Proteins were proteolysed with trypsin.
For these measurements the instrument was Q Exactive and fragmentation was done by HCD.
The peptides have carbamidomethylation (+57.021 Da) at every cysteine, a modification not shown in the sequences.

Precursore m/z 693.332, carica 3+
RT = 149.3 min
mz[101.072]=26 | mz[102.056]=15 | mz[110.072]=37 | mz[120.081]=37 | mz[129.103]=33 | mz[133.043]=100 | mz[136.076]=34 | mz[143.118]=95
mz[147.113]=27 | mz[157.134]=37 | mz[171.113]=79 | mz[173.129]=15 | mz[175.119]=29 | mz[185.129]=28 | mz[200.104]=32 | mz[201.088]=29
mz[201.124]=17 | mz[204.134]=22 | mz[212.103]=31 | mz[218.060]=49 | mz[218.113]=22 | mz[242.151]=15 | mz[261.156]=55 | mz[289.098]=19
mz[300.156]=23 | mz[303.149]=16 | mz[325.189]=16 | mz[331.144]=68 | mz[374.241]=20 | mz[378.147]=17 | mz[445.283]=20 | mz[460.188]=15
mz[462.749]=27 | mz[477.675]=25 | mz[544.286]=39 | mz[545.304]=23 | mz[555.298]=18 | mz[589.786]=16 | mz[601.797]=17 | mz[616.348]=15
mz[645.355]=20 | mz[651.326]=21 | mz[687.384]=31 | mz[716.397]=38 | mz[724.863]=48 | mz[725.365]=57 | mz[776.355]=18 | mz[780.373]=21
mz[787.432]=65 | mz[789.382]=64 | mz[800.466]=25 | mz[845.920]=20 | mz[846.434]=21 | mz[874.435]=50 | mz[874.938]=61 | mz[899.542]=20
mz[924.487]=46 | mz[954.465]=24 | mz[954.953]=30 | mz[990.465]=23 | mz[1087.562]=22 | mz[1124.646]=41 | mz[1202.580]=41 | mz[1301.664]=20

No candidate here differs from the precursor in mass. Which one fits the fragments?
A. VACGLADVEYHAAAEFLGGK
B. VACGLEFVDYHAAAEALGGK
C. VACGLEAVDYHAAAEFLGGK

Answer: B, VACGLEFVDYHAAAEALGGK.

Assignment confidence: 90%
Matched peaks: 147.113 is y1, 204.134 is y2, 261.156 is y3, 374.241 is y4, 445.283 is y5, 645.355 is y7, 716.397 is y8, 787.432 is y9, 924.487 is y10, 462.749 is y10^2, 1087.562 is y11, 544.286 is y11^2, 1202.580 is y12, 601.797 is y12^2, 1301.664 is y13, 651.326 is y13^2, 724.863 is y14^2, 789.382 is y15^2, 845.920 is y16^2, 874.435 is y17^2, 954.465 is y18^2, 171.113 is b2, 331.144 is b3, 129.103 is y1-H2O, 780.373 is y15-H2O^2, 143.118 is a2, 303.149 is a3, 157.134 is int(AL-CO), 185.129 is int(AL), 201.088 is int(AE), 218.060 is int(CG), 242.151 is int(ALG), 289.098 is int(ACG), 300.156 is int(GLE), 460.188 is int(CGLE), 102.056 is E immonium, 110.072 is H immonium, 120.081 is F immonium, 133.043 is C(cam) immonium, 136.076 is Y immonium, 725.365 is y14^2 13C, 874.938 is y17^2 13C